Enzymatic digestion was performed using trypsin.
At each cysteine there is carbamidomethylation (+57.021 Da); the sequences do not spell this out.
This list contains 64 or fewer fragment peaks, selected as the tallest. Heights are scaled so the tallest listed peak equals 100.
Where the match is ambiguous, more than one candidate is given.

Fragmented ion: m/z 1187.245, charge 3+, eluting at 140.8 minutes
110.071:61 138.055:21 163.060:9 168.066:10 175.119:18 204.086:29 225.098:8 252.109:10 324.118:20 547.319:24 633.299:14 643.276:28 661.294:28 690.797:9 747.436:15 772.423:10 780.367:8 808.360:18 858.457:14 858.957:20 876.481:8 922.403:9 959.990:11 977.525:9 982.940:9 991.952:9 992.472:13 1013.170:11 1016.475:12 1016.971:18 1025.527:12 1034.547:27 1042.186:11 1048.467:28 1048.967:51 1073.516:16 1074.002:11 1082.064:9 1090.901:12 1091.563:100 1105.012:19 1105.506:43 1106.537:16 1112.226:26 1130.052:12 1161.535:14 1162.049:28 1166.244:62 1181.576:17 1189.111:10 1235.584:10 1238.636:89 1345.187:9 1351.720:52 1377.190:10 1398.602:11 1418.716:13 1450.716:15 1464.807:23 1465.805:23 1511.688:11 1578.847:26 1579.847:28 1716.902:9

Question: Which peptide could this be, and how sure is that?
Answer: (pyro)-QDPLSHFNM(ox)DTLLMTTHNLLFGGTETVGTTLR
Probability correct: 98%

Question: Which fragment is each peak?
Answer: 1091.563 (y11), 1238.636 (y12), 110.071 (Imm-H), 1351.720 (y13), 1048.967 (b18++ M+1), 1105.506 (b19++ M+1), 661.294 (b6), 643.276 (b6-H2O), 1048.467 (b18++), 1579.847 (y15 M+1), 1034.547 (y10), 1578.847 (y15), 547.319 (y5), 1465.805 (y14 M+1), 1464.807 (y14), 858.957 (y16++ M+1), 324.118 (b3), 1105.012 (b19++), 808.360 (b7), 175.119 (y1), 1181.576 (prec-NH3+++), 747.436 (y7), 633.299 (a6), 858.457 (y16++), 1511.688 (b13), 1398.602 (b12), 252.109 (HN internal), 922.403 (b8), 977.525 (y9), 690.797 (b12-H2O++), 780.367 (a7), 876.481 (y8), 225.098 (SH internal)